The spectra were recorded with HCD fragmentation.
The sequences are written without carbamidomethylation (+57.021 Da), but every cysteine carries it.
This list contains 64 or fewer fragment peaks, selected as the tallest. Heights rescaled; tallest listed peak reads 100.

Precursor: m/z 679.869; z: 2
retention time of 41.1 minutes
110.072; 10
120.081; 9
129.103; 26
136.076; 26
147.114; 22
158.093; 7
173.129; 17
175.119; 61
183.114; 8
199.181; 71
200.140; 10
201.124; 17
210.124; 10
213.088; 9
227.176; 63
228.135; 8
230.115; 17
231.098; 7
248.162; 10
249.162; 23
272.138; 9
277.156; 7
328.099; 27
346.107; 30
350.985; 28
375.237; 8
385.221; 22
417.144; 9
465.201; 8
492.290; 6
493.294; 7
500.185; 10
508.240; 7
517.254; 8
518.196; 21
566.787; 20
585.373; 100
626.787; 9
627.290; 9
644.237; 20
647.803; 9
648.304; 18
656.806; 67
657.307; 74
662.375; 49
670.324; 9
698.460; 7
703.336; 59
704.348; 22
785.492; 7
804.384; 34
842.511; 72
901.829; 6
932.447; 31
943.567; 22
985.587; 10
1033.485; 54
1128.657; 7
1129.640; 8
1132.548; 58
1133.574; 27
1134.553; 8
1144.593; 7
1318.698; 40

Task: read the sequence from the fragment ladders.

Neutral precursor mass: 1357.723 Da, from m/z 679.869 at charge 2+.

y ions, from the C-terminus, starting at water plus a proton (19.018):
y1 175.119: +156.101 = R
y 703.336: +528.217 = residues left unassigned
y 804.384: +101.048 = T
y 932.447: +128.063 = Q
y 1033.485: +101.038 = T
y 1132.548: +99.063 = V
Subtracting the last y ion from MH+: 226.18 = a gap consistent with L/I + L/I

So far the sequence reads {226.18}VTQT{528.217}R, with masses in place of the unread parts.

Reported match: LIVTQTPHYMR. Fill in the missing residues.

Gap 226.18 -> LI (226.168)
Gap 528.217 -> PHYM (528.215)
The peptide's calculated mass is 1357.718 Da.

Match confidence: very strong
Matched peaks:
m/z 175.12: y1
m/z 703.34: y5
m/z 804.38: y6
m/z 932.45: y7
m/z 1033.49: y8
m/z 517.25: y8++
m/z 1132.55: y9
m/z 566.79: y9++
m/z 227.18: b2
m/z 158.09: y1-NH3
m/z 508.24: y8-H2O++
m/z 199.18: a2
m/z 110.07: imm H
m/z 136.08: imm Y